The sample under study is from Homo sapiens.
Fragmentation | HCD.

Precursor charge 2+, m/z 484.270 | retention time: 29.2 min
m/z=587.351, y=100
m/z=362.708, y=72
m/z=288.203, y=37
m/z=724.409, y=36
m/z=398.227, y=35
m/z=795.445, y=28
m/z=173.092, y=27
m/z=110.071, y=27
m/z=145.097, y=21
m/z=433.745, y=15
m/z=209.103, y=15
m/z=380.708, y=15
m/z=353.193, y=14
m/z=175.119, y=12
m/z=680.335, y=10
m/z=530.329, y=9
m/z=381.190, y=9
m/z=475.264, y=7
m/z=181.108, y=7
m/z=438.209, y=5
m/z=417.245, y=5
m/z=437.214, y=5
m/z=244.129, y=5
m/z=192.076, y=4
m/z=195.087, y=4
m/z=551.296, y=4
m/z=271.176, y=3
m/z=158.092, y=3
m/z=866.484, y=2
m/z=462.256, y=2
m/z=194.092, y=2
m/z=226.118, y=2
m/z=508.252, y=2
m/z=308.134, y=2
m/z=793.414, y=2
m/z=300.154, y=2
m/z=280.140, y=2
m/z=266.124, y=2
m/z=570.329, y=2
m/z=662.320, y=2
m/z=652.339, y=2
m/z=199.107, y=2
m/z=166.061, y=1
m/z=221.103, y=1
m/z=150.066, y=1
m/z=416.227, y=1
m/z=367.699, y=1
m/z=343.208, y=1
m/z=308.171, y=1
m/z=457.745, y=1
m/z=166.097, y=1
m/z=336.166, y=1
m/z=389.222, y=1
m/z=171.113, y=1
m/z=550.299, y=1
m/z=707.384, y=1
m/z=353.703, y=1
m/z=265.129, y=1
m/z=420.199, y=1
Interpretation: TAAHGLELR, confident
Monoisotopic mass: 966.5247 Da
Intensity explained: 93%
From protein: Asparagine synthetase [glutamine-hydrolyzing] (ASNS, P08243)
Protein positions: 409-417
Protein's organism: Homo sapiens
Precursor neutral mass: 966.525 Da
Order taken from the database: none
Interpreted peaks: y5 at 587.351 | y6^2 at 362.708 | y2 at 288.203 | y6 at 724.409 | y7^2 at 398.227 | y7 at 795.445 | b2 at 173.092 | immonium H at 110.071 | a2 at 145.097 | y8^2 at 433.745 | int AH at 209.103 | a4 at 353.193 | y1 at 175.119 | b7 at 680.335 | y4 at 530.329 | b4 at 381.190 | precursor-H2O^2 at 475.264 | int AH-CO at 181.108 | b5 at 438.209 | y3 at 417.245 | int HGLE at 437.214 | b3 at 244.129 | int HG at 195.087 | b6 at 551.296 | y2-NH3 at 271.176 | y1-NH3 at 158.092 | y8 at 866.484 | b3-H2O at 226.118 | b8 at 793.414 | int GLE at 300.154 | int AAH at 280.140 | int AHG at 266.124 | y5-NH3 at 570.329 | b7-H2O at 662.320 | a7 at 652.339 | int HGL at 308.171 | y7-H2O^2 at 389.222 | int GL at 171.113 | y6-NH3 at 707.384 | y6-H2O^2 at 353.703 | b5-H2O at 420.199